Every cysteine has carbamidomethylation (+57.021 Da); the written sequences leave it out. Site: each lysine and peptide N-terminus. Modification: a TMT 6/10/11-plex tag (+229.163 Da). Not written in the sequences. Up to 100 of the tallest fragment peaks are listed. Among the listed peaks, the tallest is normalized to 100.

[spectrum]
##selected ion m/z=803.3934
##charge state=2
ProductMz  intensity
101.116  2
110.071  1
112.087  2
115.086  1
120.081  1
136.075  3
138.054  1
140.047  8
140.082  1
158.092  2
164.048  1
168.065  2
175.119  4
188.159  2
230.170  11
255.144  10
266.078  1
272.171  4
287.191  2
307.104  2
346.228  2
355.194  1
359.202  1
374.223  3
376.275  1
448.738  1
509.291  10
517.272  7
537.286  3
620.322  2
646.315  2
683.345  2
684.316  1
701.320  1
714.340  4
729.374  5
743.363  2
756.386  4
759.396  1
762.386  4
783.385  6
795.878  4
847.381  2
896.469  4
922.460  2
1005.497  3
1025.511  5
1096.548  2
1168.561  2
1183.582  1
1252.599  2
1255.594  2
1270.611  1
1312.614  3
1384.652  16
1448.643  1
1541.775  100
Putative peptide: GSYM[Oxidation]YIEASSPR - 0.99
PTMs: oxidation on M4
Elemental formula: C67[13C]4H109N16[15N]O23S
Calculated monoisotopic mass: 1604.7707 Da
Share of listed intensity explained: 36%
Cleavages seen: 10 of 11
Observed mass: 1604.772 Da
Residues the ladder does not order: A8-S9
Labelled peaks: 230.17 -> intact tag, 509.29 -> a(3), 255.14 -> y(2)-NH3, 517.27 -> y(5), 783.39 -> b(5)-CH4SO, 1025.51 -> b(7)-CH4SO, 272.17 -> y(2), 175.12 -> y(1), 896.47 -> b(6)-CH4SO, 374.22 -> b(2), 1005.50 -> y(9)-CH4SO, 537.29 -> b(3), 136.08 -> imm(Y), 620.32 -> b(4)-CH4SO, 1096.55 -> b(8)-CH4SO, 922.46 -> y(8), 287.19 -> b(1), 346.23 -> a(2), 646.32 -> y(6), 1168.56 -> y(10)-CH4SO, 847.38 -> b(5), 1255.59 -> y(11)-CH4SO, 158.09 -> y(1)-NH3, 112.09 -> imm(R-NH3), 1183.58 -> b(9)-CH4SO, 1270.61 -> b(10)-CH4SO, 359.20 -> y(3), 684.32 -> b(4), 759.40 -> y(7)

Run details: Derived from Nematostella vectensis. The sample was digested using trypsin. The instrument used was Q Exactive.